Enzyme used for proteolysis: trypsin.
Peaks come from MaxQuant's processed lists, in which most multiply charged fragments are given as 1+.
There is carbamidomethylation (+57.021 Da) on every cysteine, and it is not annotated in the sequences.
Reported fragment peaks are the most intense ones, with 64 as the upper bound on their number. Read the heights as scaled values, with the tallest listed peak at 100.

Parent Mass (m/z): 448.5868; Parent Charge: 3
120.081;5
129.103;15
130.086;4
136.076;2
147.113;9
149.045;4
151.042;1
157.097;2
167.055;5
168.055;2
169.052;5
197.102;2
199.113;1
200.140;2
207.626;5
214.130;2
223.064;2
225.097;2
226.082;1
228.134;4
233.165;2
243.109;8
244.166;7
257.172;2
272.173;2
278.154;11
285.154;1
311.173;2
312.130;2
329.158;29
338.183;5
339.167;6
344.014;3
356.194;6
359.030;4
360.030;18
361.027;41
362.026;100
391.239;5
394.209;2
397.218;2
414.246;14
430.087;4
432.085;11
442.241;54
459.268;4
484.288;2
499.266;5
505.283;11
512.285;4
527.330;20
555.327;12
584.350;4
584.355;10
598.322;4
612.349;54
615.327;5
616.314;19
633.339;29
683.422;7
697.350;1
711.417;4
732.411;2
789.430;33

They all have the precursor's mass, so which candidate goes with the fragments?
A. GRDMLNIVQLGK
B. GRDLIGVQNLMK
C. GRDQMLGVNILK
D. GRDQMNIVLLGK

Select B (GRDLIGVQNLMK).

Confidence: confident, 99%
Fragment ions:
129.103 y1-H2O
130.086 y1-NH3
147.113 y1
157.097 int GV
197.102 b2-NH3
200.140 int VQ-CO
214.130 b2
228.134 int VQ
243.109 int QN
278.154 y2
312.130 b3-NH3
329.158 b3
356.194 int QNL
391.239 y3
414.246 a4
442.241 b4
505.283 y4
527.330 a5
555.327 b5
584.355 a6
612.349 b6
616.314 y5-NH3
633.339 y5
683.422 a7
711.417 b7
732.411 y6
789.430 y7